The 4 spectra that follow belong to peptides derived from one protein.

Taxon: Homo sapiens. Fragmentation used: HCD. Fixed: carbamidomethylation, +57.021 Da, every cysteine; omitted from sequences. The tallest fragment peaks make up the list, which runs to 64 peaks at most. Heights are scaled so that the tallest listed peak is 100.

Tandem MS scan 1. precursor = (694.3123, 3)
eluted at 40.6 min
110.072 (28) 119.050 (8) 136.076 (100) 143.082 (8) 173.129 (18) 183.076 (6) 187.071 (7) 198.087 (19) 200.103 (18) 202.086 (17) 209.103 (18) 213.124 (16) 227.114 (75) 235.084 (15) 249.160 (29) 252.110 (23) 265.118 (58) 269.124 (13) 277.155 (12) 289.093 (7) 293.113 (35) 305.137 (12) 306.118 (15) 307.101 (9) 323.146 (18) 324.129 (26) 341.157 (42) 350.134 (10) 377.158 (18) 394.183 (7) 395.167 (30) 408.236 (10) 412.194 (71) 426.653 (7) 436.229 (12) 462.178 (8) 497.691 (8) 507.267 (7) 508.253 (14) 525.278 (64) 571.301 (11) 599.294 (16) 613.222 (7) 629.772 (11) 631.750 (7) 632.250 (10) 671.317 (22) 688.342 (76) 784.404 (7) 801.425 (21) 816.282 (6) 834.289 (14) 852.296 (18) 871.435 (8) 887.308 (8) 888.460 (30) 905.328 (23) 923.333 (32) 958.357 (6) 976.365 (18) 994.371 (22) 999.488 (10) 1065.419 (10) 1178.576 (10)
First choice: YEGSGEDGGAAAQSLYIANHA
Estimated probability: 0.99
Matched peaks:
  136.08 imm(Y)
  688.34 y6
  227.11 y2
  412.19 y4
  525.28 y5
  265.12 a2
  341.16 y3
  293.11 b2
  923.33 b10
  395.17 y4-17
  888.46 y8
  249.16 int LY-28
  110.07 imm(H)
  324.13 y3-17
  905.33 b10-18
  252.11 int NH
  671.32 y6-17
  994.37 b11
  801.43 y7
  198.09 y4-17(2+)
  852.30 b9
  323.15 y3-18
  976.37 b11-18
  209.10 y2-18
  200.10 int AQ
  508.25 y5-17
  834.29 b9-18
  436.23 int IANH
  277.16 int LY
  350.13 b3
  1065.42 b12
  999.49 y9-17
  871.44 y8-17
  143.08 int AA
  784.40 y7-17
  187.07 int EG
  394.18 y4-18

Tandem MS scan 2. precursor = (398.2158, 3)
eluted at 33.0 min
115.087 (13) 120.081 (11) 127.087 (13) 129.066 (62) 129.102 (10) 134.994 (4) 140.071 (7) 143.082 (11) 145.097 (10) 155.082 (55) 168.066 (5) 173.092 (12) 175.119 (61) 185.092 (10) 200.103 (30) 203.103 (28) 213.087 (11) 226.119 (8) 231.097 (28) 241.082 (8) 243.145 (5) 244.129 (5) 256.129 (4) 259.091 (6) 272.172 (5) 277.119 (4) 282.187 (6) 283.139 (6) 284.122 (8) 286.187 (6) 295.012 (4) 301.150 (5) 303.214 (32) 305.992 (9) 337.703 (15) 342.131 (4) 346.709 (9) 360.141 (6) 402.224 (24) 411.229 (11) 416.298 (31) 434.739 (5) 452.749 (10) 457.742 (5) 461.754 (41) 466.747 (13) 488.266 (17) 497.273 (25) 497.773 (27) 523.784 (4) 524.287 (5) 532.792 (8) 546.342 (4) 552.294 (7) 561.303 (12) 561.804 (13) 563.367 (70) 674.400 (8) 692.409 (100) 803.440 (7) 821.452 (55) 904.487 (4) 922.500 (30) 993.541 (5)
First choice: AGAATEEFIKR
Estimated probability: 0.99
Matched peaks:
  692.41 y5
  563.37 y4
  129.07 b2
  175.12 y1
  155.08 int AT-18
  821.45 y6
  461.75 y7(2+)
  303.21 y2
  416.30 y3
  200.10 b3
  922.50 y7
  231.10 int TE
  203.10 int TE-28
  497.77 y8(2+) 13C
  497.27 y8(2+)
  402.22 y6-18(2+)
  488.27 y8-18(2+)
  337.70 y5-18(2+)
  561.80 y10(2+) 13C
  115.09 int AA-28
  173.09 int AT
  561.30 y10(2+)
  120.08 imm(F)
  213.09 int TE-18
  143.08 int AA
  411.23 y6(2+)
  145.10 int AT-28
  452.75 y7-18(2+)
  346.71 y5(2+)
  226.12 int AAT-18
  674.40 y5-18
  532.79 y9(2+)
  241.08 int EE-18
  803.44 y6-18
  552.29 y10-18(2+)
  360.14 int TEE
  282.19 y4(2+)
  259.09 int EE
  286.19 y2-17
  993.54 y8
  524.29 y9-18(2+) 13C
  244.13 int AAT
  301.15 int GAAT
  342.13 int TEE-18
  523.78 y9-18(2+)
  546.34 y4-17
  277.12 int EF
  904.49 y7-18

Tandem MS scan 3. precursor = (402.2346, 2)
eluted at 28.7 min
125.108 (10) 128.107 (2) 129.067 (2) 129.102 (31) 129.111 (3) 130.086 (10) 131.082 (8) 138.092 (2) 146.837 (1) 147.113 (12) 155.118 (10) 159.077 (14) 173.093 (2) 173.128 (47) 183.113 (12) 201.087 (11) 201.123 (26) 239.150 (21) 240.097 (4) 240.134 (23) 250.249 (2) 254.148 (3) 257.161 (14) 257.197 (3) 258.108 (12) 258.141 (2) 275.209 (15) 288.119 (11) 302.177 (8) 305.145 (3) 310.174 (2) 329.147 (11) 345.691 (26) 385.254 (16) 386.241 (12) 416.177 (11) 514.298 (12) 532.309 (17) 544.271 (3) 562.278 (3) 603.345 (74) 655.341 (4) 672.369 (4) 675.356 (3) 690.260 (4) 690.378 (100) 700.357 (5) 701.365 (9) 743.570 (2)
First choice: LSAEQKK
Estimated probability: 0.99
Matched peaks:
  690.38 y6
  603.35 y5
  173.13 a2
  129.10 y1-18
  345.69 y6(2+)
  201.12 b2
  532.31 y4
  385.25 y3-18
  275.21 y2
  257.16 int QK
  159.08 int SA
  514.30 y4-18
  147.11 y1
  258.11 int EQ
  386.24 y3-17
  183.11 b2-18
  201.09 int AE
  329.15 int AEQ
  288.12 int SAE
  416.18 int SAEQ
  130.09 y1-17
  302.18 y5(2+)
  131.08 int SA-28
  672.37 y6-18
  240.10 int EQ-18
  257.20 y2-18
  254.15 b3-18
  173.09 int AE-28

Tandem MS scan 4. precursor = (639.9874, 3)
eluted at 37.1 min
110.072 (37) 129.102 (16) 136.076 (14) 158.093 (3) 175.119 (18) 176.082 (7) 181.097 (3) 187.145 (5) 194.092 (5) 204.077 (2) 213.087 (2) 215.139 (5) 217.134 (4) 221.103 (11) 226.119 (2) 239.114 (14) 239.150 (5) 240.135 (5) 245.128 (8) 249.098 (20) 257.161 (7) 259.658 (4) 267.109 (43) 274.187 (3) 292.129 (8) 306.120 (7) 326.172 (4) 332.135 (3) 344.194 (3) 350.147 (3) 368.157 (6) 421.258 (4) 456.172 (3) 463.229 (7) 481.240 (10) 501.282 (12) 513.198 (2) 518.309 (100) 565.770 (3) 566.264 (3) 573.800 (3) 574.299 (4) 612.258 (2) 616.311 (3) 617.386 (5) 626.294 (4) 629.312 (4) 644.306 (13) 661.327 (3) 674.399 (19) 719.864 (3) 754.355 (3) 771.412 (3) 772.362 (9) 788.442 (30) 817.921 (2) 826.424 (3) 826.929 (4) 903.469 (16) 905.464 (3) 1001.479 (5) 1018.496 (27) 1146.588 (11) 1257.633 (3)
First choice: HETLYQKDDNGVPFVR
Estimated probability: 0.99
Matched peaks:
  518.31 y4
  267.11 b2
  110.07 imm(H)
  788.44 y7
  1018.50 y9
  249.10 b2-18
  674.40 y6
  175.12 y1
  903.47 y8
  136.08 imm(Y)
  239.11 a2
  644.31 b5
  501.28 y4-17
  1146.59 y10
  481.24 b4
  772.36 b6
  292.13 int YQ
  245.13 int PF
  463.23 b4-18
  257.16 y2-17
  368.16 b3
  187.15 int TL-28
  215.14 int TL
  217.13 int PF-28
  421.26 y3
  629.31 y11-17(2+)
  826.93 y14(2+) 13C
  259.66 y4(2+)
  626.29 b5-18
  574.30 y10(2+) 13C
  754.36 b6-18
  573.80 y10(2+)
  350.15 b3-18
  616.31 a5
  771.41 y7-17
  1257.63 y11-17
  274.19 y2
  158.09 y1-17
  826.42 y14(2+)
  817.92 y14-17(2+)

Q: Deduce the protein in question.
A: Fructose-bisphosphate aldolase C (ALDOC, P09972).

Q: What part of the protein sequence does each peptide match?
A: LSAEQKK (8-14), HETLYQKDDNGVPFVR (81-96), AGAATEEFIKR (321-331), YEGSGEDGGAAAQSLYIANHA (343-363).

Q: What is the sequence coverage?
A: 15% of the sequence (55 out of 364 residues).